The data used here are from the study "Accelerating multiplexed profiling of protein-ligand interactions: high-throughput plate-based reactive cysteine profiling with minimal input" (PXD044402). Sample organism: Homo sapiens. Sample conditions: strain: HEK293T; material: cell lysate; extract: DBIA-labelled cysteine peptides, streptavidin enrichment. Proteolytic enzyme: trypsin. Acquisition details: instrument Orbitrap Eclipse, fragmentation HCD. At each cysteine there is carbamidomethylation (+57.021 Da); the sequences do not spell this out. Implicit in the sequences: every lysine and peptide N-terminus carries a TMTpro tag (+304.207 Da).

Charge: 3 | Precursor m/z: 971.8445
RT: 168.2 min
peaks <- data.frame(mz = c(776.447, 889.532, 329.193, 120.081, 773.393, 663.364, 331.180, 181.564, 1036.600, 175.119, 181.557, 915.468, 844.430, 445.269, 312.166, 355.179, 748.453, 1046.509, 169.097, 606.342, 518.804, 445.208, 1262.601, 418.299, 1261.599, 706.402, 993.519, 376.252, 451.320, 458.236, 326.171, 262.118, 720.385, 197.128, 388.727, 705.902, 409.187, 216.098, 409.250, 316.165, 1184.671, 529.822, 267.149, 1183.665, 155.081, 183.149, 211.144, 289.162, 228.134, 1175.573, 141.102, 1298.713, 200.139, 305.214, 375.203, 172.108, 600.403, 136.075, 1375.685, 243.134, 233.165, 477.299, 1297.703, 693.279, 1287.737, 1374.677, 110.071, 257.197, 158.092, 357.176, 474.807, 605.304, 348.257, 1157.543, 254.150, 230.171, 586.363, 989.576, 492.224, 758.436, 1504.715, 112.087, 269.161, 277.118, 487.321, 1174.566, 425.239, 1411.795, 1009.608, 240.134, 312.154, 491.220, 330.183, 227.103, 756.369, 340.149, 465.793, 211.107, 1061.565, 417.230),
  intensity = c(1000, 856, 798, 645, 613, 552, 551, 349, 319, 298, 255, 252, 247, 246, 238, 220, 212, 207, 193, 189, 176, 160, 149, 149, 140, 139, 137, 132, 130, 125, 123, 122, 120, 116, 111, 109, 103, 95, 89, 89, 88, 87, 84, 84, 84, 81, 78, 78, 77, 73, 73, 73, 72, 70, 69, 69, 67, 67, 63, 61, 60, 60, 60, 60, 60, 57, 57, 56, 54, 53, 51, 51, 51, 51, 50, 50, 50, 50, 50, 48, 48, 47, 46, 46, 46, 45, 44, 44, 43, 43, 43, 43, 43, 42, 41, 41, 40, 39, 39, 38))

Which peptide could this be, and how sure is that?
ATEGILFFNLELSQMAAPAFEPGR
Confidence: 0.99
Other candidates: none close

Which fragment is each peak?
b5 776.447
b6 889.532
y3 329.193
F immonium 120.081
y7 773.393
b4 663.364
b7 1036.600
y1 175.119
y9 915.468
y8 844.430
y3-NH3 312.166
a5 748.453
y10 1046.509
int(AP) 169.097
b3 606.342
int(PAFE) 445.208
y12 13C 1262.601
y12 1261.599
b1 376.252
y4 458.236
int(FN) 262.118
int(FFN) 409.187
int(SQ) 216.098
int(PAF) 316.165
b8 13C 1184.671
b8 1183.665
int(PG) 155.081
int(NL) 228.134
int(AP-CO) 141.102
b9 13C 1298.713
int(NL-CO) 200.139
whole tag 305.214
int(FNL) 375.203
y13 13C 1375.685
int(LE) 243.134
b2 477.299
b9 1297.703
y13 1374.677
y1-NH3 158.092
int(NLE) 357.176
y5 605.304
a1 348.257
y11-NH3 1157.543
b5-H2O 758.436
R-NH3 immonium 112.087
int(FE) 277.118
y11 1174.566
int(AAP) 240.134
int(EP) 227.103
y7-NH3 756.369

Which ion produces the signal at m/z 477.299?
Ion: b2. m/z: 477.299. Corresponds to the first 2 residues (AT), charge 1+.

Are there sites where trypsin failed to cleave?
No.